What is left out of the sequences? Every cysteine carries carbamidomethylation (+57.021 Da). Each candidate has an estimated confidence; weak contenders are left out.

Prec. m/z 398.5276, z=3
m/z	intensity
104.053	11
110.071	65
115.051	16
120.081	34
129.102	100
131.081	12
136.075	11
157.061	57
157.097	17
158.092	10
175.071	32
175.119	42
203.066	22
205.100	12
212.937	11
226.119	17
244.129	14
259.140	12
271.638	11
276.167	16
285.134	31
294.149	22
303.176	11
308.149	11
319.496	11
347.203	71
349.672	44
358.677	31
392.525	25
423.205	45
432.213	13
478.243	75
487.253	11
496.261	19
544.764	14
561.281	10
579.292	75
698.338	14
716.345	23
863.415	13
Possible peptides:
- SDKFHTMATR (99%)
Modified residues: none; Precursor error: -4.1 ppm; Explained intensity: 61%; Cleavages seen: 7 of 9; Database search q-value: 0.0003; Protein's organism: Mus musculus; Precursor neutral mass: 1192.561 Da; Residues whose order the peaks leave open: S1-D2, F4-H5
Matched peaks: 104.053 is immonium M, 110.071 is immonium H, 120.081 is immonium F, 158.092 is y1-NH3, 175.071 is a2, 175.119 is y1, 203.066 is b2, 244.129 is internal DK, 259.140 is y2-NH3, 276.167 is y2, 285.134 is internal FH, 308.149 is b5²⁺, 347.203 is y3, 392.525 is prec-H2O³⁺, 423.205 is y7-H2O²⁺, 432.213 is y7²⁺, 478.243 is y4, 487.253 is y8-H2O²⁺, 496.261 is y8²⁺, 544.764 is y9-H2O²⁺, 561.281 is y5-H2O, 579.292 is y5, 863.415 is y7

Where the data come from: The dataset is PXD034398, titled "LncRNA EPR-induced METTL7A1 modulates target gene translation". The sample originates from Mus musculus. The study examines how the lncRNA EPR induces Mettl7a1 in mouse mammary gland cells and what METTL7A1 does in the cytoplasm. Mass spectrometry identified proteins co-purifying with FLAG-tagged METTL7A1 in NMuMG cells compared with mock cells, pointing to translation initiation factors and RNA-binding proteins. Peptides were generated by digestion with trypsin. The spectra were recorded on Q Exactive.